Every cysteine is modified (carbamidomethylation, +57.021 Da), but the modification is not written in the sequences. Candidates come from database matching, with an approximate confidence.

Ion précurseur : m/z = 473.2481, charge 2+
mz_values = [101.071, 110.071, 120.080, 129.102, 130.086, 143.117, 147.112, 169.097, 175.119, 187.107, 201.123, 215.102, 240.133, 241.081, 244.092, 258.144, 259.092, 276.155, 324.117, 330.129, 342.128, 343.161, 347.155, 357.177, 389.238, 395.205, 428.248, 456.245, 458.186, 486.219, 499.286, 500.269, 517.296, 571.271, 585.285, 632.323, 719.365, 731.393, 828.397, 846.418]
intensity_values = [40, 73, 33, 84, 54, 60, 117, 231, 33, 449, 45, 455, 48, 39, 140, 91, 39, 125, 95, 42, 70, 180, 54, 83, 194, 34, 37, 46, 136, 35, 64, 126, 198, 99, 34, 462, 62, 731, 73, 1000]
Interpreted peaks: imm Q (101.071), y1-H2O (129.102), y1-NH3 (130.086), y1 (147.112), a2 (187.107), b2 (215.102), internal DQ (244.092), y2-H2O (258.144), y2 (276.155), internal DVD (330.129), internal VDQ (343.161), internal DQL (357.177), y3 (389.238), internal VDQL (456.245), internal DVDQ (458.186), internal DQLE (486.219), y4-H2O (499.286), y4-NH3 (500.269), y4 (517.296), y5 (632.323), y6 (731.393), y7 (846.418)
Leading candidate: VDVDQLEK (99%)
Molecular formula: C40H68N10O16
Share of listed intensity explained: 81%
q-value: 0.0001

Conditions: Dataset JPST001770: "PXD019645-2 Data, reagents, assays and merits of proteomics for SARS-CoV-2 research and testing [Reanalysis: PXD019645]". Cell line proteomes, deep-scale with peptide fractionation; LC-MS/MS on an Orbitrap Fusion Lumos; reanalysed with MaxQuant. The proteins underwent trypsin digestion. Mass spectrometer used: Orbitrap Fusion Lumos.